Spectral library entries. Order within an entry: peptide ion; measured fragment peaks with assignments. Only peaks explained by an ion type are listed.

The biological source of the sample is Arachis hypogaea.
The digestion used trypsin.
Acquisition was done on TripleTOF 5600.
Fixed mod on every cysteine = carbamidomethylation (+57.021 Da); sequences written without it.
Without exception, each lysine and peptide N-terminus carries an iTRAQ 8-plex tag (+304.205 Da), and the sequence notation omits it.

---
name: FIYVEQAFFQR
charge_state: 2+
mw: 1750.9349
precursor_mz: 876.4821
mass_to_charge: [452.28, 1300.66, 1187.58, 565.36, 424.28, 305.21, 925.46, 175.12, 1024.51, 728.44, 136.08, 537.37, 796.42, 827.50, 668.35, 1155.62, 286.15]
intensity: [999, 850, 541, 381, 255, 236, 221, 189, 189, 185, 162, 149, 114, 109, 101, 92, 88]
ann: ["b1", "y10", "y9", "b2", "a1", "intact tag", "y7", "y1", "y8", "b3", "Imm-Y", "a2", "y6", "b4", "y5", "b7", "y2-NH3"]
Match confidence: 99%

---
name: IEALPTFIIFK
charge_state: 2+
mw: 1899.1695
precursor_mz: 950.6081
mass_to_charge: [1900.16, 618.37, 731.47, 451.32, 418.30, 547.34, 598.38, 703.47, 1482.89, 1189.71, 711.48, 1282.80, 390.30, 346.17, 911.56, 1353.87, 459.26, 1076.63]
intensity: [999, 224, 147, 144, 137, 97, 69, 42, 41, 31, 30, 27, 24, 22, 21, 21, 19, 14]
ann: ["prec", "b3", "b4", "y1", "b1", "b2", "y2", "a4", "y10", "b8", "y3", "y8", "a1", "PTF internal", "b6-H2O", "y9", "LPTF internal", "b7"]
Match confidence: 99%

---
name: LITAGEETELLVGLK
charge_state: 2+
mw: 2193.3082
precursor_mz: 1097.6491
mass_to_charge: [2194.30, 418.29, 531.37, 451.31, 703.45, 621.43, 833.59, 632.42, 720.49, 1018.57, 1119.61, 946.67, 564.41, 889.53, 760.49, 614.41, 1248.64]
intensity: [999, 161, 148, 135, 101, 98, 84, 71, 68, 57, 48, 45, 45, 42, 34, 34, 33]
ann: ["prec", "b1", "b2", "y1", "b4", "y3", "y5", "b3", "y4", "b7", "b8", "y6", "y2", "b6", "b5", "b3-H2O", "b9"]
Match confidence: 99%